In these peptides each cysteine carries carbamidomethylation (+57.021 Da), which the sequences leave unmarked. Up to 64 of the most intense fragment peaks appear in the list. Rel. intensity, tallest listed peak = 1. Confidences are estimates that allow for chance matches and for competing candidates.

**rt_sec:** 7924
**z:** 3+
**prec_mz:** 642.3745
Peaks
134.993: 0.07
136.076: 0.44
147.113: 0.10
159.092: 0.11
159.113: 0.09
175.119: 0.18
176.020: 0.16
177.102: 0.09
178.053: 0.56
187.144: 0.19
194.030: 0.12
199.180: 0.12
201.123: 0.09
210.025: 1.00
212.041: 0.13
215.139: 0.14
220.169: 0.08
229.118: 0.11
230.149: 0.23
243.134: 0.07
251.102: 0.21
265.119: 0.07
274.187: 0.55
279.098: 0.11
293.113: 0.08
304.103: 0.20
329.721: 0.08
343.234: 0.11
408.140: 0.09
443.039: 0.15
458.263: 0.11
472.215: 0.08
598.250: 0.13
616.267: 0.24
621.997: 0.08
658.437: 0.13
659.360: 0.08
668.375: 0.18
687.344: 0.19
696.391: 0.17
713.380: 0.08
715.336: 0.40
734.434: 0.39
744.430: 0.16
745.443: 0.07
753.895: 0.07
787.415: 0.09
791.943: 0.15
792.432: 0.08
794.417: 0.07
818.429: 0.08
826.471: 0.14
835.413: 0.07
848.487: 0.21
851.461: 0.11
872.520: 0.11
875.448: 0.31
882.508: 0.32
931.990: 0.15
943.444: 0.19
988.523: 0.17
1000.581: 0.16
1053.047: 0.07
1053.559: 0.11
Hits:
#1 TKIDPSALVQKLELDVR | 99%
Modifications: none
Molecular formula: C85H149N23O27
Precursor error: +1.2 ppm
Bonds covered: 10 of 16
Protein: Ribosome biogenesis protein SLX9 homolog (SLX9, Q9NSI2)
Species: Homo sapiens
Residues the ladder does not order: T1-K2, P5-A7, L12-D15
Fragment matches: [(175.119, "y1 +R"), (274.187, "y2 +V"), (744.430, "y6"), (872.520, "y7 +K"), (1000.581, "y8 +Q"), (734.434, "y13++"), (791.943, "y14++ +D"), (848.487, "y15++ +I"), (230.149, "b2 +TK"), (343.234, "b3 +I"), (458.263, "b4 +D"), (713.380, "b7 +PSA"), (826.471, "b8 +L")]

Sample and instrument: Species listed for the study: Homo sapiens and Mus musculus. Protein cleavage by trypsin. Instrument of acquisition: Q Exactive.